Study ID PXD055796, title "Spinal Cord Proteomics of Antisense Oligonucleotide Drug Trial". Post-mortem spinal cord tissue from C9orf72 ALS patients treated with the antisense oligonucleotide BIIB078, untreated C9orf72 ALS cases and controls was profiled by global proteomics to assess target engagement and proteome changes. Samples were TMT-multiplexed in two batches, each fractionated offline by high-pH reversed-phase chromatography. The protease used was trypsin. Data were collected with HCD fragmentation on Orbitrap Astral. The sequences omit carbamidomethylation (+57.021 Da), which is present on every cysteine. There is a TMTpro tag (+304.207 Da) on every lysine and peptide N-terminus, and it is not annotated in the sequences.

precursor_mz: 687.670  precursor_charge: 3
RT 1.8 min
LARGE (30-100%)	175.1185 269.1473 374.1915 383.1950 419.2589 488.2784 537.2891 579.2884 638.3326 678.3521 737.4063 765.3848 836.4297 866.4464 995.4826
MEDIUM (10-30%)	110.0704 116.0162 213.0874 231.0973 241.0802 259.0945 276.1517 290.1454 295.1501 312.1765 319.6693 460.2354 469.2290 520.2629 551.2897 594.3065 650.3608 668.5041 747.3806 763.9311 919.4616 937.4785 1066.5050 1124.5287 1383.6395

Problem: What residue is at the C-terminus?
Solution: R (arginine).

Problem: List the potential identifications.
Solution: {"NCVSATEEEVTPQHR": 0.99}

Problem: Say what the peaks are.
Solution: y4 at 537.2891, b2 at 579.2884, y5 at 638.3326, b3 at 678.3521, y6 at 737.4063, y7 at 866.4464, y1 at 175.1185, b4 at 765.3848, y8 at 995.4826, b5 at 836.4297, b1 at 419.2589, y4++ at 269.1473, imm(H) at 110.0704, b4-H2O at 747.3806, y2-NH3 at 295.1501, y9 at 1124.5287, b6-H2O at 919.4616, y2 at 312.1765, y4-NH3 at 520.2629, b6 at 937.4785, y12 at 1383.6395, TE internal at 231.0973, TE-H2O internal at 213.0874, y5++ at 319.6693, a2 at 551.2897, b7 at 1066.5050, a3 at 650.3608